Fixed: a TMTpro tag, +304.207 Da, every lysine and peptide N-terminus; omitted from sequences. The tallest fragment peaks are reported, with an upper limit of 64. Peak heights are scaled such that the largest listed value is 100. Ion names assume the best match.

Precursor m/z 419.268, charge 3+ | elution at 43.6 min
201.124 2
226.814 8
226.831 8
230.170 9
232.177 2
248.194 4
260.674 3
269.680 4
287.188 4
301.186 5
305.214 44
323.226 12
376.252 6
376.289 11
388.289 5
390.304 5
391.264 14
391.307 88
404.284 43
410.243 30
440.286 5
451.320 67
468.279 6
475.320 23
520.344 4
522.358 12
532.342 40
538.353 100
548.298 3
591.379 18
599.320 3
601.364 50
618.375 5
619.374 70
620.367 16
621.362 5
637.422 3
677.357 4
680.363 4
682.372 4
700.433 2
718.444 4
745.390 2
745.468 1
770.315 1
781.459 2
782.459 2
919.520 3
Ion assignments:
y2: 538.353
b4: 619.374
y1: 451.320
b4-H2O: 601.364
cleaved tag: 305.214
b1: 404.284
b3: 532.342
b2: 475.320
a4: 591.379
a1: 376.289
b5: 718.444
y2²⁺: 269.680
y2-H2O: 520.344
y3: 637.422
y2-H2O²⁺: 260.674
b5-H2O: 700.433
Match: VAGSVSK
Confidence: 0.99
PTMs: only the fixed ones | Elemental formula: C43[13C]14H100N10[15N]4O16 | Calculated monoisotopic mass: 1254.7793 Da | Bonds covered: 6 of 6 | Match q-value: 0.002 | Order taken from the database: none

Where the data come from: Proteins were digested with trypsin. MS instrument: Orbitrap Fusion Lumos.